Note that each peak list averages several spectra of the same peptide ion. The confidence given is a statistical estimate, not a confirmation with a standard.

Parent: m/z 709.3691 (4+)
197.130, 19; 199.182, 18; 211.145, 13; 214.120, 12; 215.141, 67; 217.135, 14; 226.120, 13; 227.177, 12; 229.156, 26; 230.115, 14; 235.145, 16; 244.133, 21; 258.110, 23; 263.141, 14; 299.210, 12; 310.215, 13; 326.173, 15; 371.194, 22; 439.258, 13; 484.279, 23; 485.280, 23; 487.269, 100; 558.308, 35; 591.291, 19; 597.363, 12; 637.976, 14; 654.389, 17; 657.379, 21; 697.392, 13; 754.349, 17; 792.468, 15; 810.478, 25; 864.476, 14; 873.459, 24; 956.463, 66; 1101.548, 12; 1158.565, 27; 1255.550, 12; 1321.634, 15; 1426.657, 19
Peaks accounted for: 487.269 = y4, 558.308 = y5, 657.379 = y6, 873.459 = y8, 1101.548 = y10, 1158.565 = y11, 1321.634 = y12, 956.463 = y17^2, 637.976 = y17^3, 258.110 = b3, 371.194 = b4, 484.279 = b5, 597.363 = b6, 654.389 = b7, 810.478 = b9, 792.468 = b9-18, 230.115 = a3, 197.130 = int(PV), 199.182 = int(LL-28), 211.145 = int(IP), 214.120 = int(GVG), 226.120 = int(APG), 227.177 = int(LL), 310.215 = int(IPV), 326.173 = int(PVE), 439.258 = int(IPVE), 591.291 = int(PVEQH), 754.349 = int(PVEQHY)
Match: AGELLLGVGIPVEQHYGPMSEVAPGWK
Match probability: 0.99
Close rivals: none in contention
Modifications: none
Chemical formula: C130H200N32O37S
Cleavages seen: 14 of 26
Protein match: Probable ATP-binding protein YbiT (ybiT, P0A9U3)
Location: 135-161
Protein's organism: Escherichia coli
Residues whose order the peaks leave open: A1-E3, V8-G9, P11-H15, P18-M19, S20-E21, P24-K27

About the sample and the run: The material is from Escherichia coli. Precursors were fragmented using HCD.